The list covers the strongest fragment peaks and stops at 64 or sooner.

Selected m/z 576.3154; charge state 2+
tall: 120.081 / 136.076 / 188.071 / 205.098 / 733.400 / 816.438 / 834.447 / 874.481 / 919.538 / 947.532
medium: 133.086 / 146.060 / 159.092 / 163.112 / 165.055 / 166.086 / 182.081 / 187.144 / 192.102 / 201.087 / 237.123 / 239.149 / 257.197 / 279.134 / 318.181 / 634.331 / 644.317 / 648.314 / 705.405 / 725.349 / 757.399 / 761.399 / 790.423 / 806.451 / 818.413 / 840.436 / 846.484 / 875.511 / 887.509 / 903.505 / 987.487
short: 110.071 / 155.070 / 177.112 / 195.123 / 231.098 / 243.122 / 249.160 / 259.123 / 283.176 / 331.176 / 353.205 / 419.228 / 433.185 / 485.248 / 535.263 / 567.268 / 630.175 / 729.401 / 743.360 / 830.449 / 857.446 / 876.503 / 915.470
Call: YTNRVVTLW (confidence 0.99)
Formula: C54H82N14O14
Monoisotopic mass: 1150.6135 Da
Explained intensity: 46%
Protein match: Cyclin-dependent kinase 9 (CDK9, P50750)
Species: Homo sapiens
Fragment assignments: y1 at 205.098; y2 at 318.181; y3 at 419.228; y7 at 887.509; b4 at 535.263; b5 at 634.331; b6 at 733.400; b7 at 834.447; b8 at 947.532; b7-H2O at 816.438; a2 at 237.123; a6 at 705.405; a7 at 806.451; a8 at 919.538; imm Y at 136.076; imm W at 159.092

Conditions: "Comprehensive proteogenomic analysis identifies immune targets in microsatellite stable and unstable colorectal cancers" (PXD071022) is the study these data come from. The biological material was derived from Homo sapiens. Conditions of this sample: material: primary tumor tissue (colon); clinical group: colorectal adenocarcinoma; extract: HLA class I peptides (W6/32 immunoprecipitation). These peptides were analyzed without prior protease digestion. The spectra were recorded on Orbitrap Ascend.